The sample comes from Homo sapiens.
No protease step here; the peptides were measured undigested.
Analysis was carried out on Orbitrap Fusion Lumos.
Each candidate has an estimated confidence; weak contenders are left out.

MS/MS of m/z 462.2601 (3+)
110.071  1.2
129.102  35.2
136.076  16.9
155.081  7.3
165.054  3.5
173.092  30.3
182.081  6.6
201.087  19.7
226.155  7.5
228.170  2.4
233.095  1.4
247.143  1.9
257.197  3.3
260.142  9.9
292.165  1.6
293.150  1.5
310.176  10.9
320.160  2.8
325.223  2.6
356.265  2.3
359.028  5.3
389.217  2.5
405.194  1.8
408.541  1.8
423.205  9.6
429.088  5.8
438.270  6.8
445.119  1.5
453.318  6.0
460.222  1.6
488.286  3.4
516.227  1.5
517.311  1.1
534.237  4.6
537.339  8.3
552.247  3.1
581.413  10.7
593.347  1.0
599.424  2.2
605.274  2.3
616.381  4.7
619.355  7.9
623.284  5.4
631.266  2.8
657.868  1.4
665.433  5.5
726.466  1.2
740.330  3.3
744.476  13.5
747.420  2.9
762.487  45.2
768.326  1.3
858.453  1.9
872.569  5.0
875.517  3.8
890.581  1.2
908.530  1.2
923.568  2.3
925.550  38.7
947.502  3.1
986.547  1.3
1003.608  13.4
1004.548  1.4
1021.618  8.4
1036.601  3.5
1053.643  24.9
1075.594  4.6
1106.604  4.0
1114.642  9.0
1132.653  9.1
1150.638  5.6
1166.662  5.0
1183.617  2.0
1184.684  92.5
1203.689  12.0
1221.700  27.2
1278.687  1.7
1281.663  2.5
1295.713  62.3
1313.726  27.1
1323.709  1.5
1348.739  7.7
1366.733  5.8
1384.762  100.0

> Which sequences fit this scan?
AEMKYPKVKKY
Confidence: 99%

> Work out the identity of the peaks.
y1+ 182.081
y2+ 310.176
y3+ 438.270
y4+ 537.339
y5+ 665.433
y6+ 762.487
y7+ 925.550
y8+ 1053.643
y9+ 1184.684
y10+ 1313.726
b2+ 201.087
b4+ 460.222
b5+ 623.284
b8+ 947.502
b9+ 1075.594
b10+ 1203.689
y2-H2O+ 292.165
y2-NH3+ 293.150
y7-NH3+ 908.530
y10-H2O+ 1295.713
b5-H2O+ 605.274
b10-H2O++ 593.347
a2+ 173.092
p+ 1384.762
internal PK 226.155
internal KV 228.170
internal KK 257.197
internal MK 260.142
internal PKV 325.223
internal KVK 356.265
internal KYP 389.217
internal MKY 423.205
internal PKVK 453.318
internal YPKV 488.286
internal KYPK 517.311
internal EMKY 552.247
internal PKVKK 581.413
Y immonium 136.076

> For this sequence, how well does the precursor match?
The calculated m/z equals 462.2601; accordingly, the error equals 0.0 ppm.

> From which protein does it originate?
Lysine-specific demethylase 2B (KDM2B, Q8NHM5), residues 219 to 229.

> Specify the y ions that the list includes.
y1, y2, y3, y4, y5, y6, y7, y8, y9 and y10.